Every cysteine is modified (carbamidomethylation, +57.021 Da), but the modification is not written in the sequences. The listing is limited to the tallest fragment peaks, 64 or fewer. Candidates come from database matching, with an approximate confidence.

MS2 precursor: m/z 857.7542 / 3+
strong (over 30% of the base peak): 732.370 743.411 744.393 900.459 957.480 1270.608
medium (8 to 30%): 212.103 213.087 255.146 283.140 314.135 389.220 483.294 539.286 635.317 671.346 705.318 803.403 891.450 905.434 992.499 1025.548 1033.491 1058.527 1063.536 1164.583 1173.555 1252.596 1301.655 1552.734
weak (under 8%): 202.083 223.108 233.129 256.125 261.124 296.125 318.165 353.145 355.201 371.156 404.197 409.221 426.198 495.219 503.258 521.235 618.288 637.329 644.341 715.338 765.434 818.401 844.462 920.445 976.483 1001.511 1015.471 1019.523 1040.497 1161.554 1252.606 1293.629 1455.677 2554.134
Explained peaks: 409.221 [y3 +SFR]; 635.317 [y5 +PE]; 318.165 [y5++]; 732.370 [y6 +P]; 803.403 [y7 +A]; 900.459 [y8 +P]; 957.480 [y9 +G]; 1058.527 [y10 +T]; 1173.555 [y11 +D]; 1270.608 [y12 +P]; 1455.677 [y15 +GGA]; 1552.734 [y16 +P]; 905.434 [y19++ +TGV]; 920.445 [b8]; 1019.523 [b9 +V]; 1301.655 [b13]; 521.235 [y4-NH3]; 261.124 [y4-NH3++]; 618.288 [y5-NH3]; 715.338 [y6-NH3]; 1252.596 [y12-H2O]; 1001.511 [b9-H2O]; 212.103 [internal PGG]; 213.087 [internal PD]; 283.140 [internal PGGA]; 296.125 [internal PDT-H2O]; 314.135 [internal PDT]; 355.201 [internal PTGV]; 371.156 [internal PDTG]; 389.220 [internal PYK]; 495.219 [internal PGGAPD]; 644.341 [internal PYKPTG]
Possible peptides:
- (+27.99)-FTPYKPTGVPGGAPDTGPAPPESFR (toss-up, 60%)
- FTPYKPT(+27.99)GVPGGAPDTGPAPPESFR (long shot, 15%)
These differ only in where the modification sits.
Precursor neutral mass: 2570.241 Da

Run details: The analysed material came from Sordaria macrospora. Sample conditions: material: mycelium; medium: Sordaria Westergaard's medium with 50 nM biotin and 40 mg/L arginine; time: 4 days growth; treatment: biotin boost 10 µM, 30 min; extract: biotin affinity purification (Strep-Tactin). The digest was prepared with trypsin. These spectra were measured on Q Exactive HF. Where isotope peaks gave a fragment's charge, it was converted to its singly charged m/z.